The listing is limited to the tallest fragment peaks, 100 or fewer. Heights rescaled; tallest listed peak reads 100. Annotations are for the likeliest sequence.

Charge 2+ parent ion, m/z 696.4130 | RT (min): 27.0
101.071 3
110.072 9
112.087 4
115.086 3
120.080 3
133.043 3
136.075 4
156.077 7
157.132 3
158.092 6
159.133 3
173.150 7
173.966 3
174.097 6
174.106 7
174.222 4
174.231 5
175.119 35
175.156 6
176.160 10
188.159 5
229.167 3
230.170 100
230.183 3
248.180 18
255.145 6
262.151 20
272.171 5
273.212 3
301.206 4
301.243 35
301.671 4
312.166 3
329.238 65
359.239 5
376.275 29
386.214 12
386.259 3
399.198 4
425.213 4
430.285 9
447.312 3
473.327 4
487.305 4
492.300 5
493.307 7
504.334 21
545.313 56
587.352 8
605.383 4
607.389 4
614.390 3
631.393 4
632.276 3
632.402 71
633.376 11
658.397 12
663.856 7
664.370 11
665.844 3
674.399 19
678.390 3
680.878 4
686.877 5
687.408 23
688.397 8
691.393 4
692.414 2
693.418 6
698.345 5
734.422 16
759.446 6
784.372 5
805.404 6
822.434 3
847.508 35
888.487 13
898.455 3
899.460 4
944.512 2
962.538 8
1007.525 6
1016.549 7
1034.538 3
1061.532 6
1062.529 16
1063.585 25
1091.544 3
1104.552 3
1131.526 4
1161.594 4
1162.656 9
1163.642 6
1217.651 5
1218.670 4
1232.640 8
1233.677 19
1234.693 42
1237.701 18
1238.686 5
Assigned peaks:
376.275 → y1 +K[TMT6plex]
504.334 → y2 +Q
633.376 → y3 +E
734.422 → y4 +T
847.508 → y5 +L
962.538 → y6 +D
1063.585 → y7 +T
329.238 → b1 +[TMT6plex]-V
430.285 → b2 +T
545.313 → b3 +D
658.397 → b4 +L
759.446 → b5 +T
888.487 → b6 +E
1016.549 → b7 +Q
487.305 → y2-NH3
301.243 → a1
687.408 → prec-H2O++
101.071 → imm(Q)
230.170 → tag ion
Plausible peptides: {"[TMT6plex]-VTDLTEQK[TMT6plex]": "99%"}
Modified residues: a TMT 6/10/11-plex tag on the N-terminus and a TMT 6/10/11-plex tag on K8 | Chemical formula: C55[13C]8H108N12[15N]2O20 | Bond coverage: 7 of 7 | Peptide ends: one end was not made by the enzyme | Order not shown by the fragments: none

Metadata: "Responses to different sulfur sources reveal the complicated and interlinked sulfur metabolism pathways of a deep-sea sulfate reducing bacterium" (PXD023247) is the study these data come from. The sample under study is from Oceanidesulfovibrio marinus. Sample conditions: run type: fraction series; strain: CS1; material: cells. The protease here was trypsin. Mass spectrometer Q Exactive Plus, fragmentation HCD.